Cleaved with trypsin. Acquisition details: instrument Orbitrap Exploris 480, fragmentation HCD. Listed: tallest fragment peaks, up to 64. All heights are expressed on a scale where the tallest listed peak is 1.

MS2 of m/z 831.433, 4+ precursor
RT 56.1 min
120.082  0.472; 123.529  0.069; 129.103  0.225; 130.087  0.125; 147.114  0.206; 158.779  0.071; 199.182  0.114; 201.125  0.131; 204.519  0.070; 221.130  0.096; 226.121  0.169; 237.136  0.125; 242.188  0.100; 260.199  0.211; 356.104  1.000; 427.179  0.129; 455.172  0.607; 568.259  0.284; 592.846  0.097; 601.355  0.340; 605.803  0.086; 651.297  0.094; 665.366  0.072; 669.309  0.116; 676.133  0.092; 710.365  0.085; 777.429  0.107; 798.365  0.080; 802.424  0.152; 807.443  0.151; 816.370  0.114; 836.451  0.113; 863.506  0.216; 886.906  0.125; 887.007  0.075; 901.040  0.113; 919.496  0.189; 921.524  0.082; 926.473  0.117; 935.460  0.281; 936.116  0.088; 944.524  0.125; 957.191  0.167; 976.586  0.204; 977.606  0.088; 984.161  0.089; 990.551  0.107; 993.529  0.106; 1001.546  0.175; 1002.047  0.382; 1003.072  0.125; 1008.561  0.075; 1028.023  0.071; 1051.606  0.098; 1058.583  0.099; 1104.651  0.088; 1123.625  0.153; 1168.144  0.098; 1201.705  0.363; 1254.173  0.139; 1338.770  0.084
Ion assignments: {"147.114": "y1", "260.199": "y2", "863.506": "y8", "976.586": "y9", "1104.651": "y10", "1201.705": "y11", "601.355": "y11^2+", "1338.770": "y12", "901.040": "y16^2+", "1051.606": "y19^2+", "1123.625": "y21^2+", "807.443": "y23^3+", "1254.173": "y24^2+", "836.451": "y24^3+", "356.104": "b3", "455.172": "b4", "568.259": "b5", "669.309": "b6", "816.370": "b7", "886.906": "b17^2+", "984.161": "b28^3+", "129.103": "y1-H2O", "130.087": "y1-NH3", "242.188": "y2-H2O", "592.846": "y11-NH3^2+", "651.297": "b6-H2O", "798.365": "b7-H2O", "427.179": "a4", "226.121": "internal-PQ", "237.136": "internal-HV", "120.082": "F immonium"}
Assignment: DCHVLTFSSSGSVSDHLVLHPQLATGNFIIK
Posterior probability: 90%
PTMs: none | Theoretical neutral mass: 3321.6816 Da | Explained intensity: 64% | Bond coverage: 18 of 30 | Order taken from the database: D1-H3, G11-S12, V13-D15, H16-L17, V18-L19, A24-F28